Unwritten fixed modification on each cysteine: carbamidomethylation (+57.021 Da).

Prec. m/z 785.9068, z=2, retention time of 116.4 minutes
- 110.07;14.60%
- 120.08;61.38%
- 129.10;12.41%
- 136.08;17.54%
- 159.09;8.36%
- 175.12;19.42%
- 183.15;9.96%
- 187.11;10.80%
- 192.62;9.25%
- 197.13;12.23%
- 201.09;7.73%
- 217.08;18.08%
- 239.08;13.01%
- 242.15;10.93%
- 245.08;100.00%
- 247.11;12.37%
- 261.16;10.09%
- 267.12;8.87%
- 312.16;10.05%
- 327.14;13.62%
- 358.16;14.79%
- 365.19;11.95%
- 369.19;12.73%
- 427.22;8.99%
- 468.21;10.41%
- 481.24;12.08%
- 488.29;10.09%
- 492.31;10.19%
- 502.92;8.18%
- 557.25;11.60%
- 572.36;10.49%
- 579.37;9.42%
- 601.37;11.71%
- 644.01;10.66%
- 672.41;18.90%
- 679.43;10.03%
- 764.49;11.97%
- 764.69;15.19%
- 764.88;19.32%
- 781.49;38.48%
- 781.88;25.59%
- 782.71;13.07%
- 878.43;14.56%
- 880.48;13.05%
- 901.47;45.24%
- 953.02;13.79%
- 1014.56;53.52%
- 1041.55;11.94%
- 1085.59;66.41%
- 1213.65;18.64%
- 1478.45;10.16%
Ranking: {"DELQALNDALEALR": 0.99}
Elemental formula: C66H111N19O25
Calculated mass: 1569.7999 Da
Explained intensity: 45%
Bonds covered: 9 of 13
Precursor neutral mass: 1569.799 Da
Residues whose order the peaks leave open: D1-E2, N7-D8, E11-L13
Interpreted peaks: 175.12: y1 | 488.29: y4 | 601.37: y5 | 672.41: y6 | 901.47: y8 | 1014.56: y9 | 1085.59: y10 | 1213.65: y11 | 245.08: b2 | 358.16: b3 | 557.25: b5 | 468.21: b4-H2O | 217.08: a2 | 201.09: int(EA) | 242.15: int(LQ)

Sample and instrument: Derived from Giardia lamblia ATCC 50803. The sample: material: trophozoite cells; medium: TYI-S-33; strain: WB-C6; genotype: parental, metronidazole sensitive. The peptides come from proteins digested with trypsin. The peptide ions were fragmented by HCD; the mass spectrometer was Q Exactive Plus.